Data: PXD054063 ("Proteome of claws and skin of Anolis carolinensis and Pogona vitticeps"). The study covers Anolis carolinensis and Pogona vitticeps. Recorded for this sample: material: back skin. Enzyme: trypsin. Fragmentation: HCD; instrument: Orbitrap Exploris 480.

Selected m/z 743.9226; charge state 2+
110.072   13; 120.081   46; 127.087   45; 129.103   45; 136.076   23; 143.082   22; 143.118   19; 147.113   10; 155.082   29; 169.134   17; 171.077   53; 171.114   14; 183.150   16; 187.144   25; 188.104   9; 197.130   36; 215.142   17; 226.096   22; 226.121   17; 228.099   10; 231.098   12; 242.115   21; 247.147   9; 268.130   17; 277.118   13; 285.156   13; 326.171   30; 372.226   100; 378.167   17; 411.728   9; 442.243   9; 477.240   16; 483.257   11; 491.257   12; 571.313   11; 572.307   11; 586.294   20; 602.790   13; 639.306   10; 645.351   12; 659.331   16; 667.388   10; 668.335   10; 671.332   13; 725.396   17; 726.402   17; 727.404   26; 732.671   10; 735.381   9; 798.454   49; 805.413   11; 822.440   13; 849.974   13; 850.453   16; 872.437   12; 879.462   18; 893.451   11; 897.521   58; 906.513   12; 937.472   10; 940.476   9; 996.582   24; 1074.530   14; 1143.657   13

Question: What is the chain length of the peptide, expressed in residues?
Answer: It contains 14 residues.

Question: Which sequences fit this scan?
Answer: ITEFVVANLQPGAK (very high)

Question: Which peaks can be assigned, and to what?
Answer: 120.081 [immonium F]; 129.103 [y(1)-H2O]; 147.113 [y(1)]; 187.144 [a(2)]; 197.130 [b(2)-H2O]; 215.142 [b(2)]; 226.121 [int(PGA)]; 285.156 [int(VAN)]; 326.171 [b(3)-H2O]; 372.226 [y(4)]; 378.167 [int(TEF)]; 483.257 [y(5)-NH3]; 491.257 [b(4)]; 572.307 [b(5)-H2O]; 727.404 [y(7)]; 798.454 [y(8)]; 897.521 [y(9)]; 996.582 [y(10)]; 1143.657 [y(11)]

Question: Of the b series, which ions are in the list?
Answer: b2 and b4.

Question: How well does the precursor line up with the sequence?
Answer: Calculated m/z: 743.9168; error: +7.7 ppm.

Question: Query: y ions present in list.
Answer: y1, y4, y7, y8, y9, y10 and y11.

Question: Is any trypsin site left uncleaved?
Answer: There are none.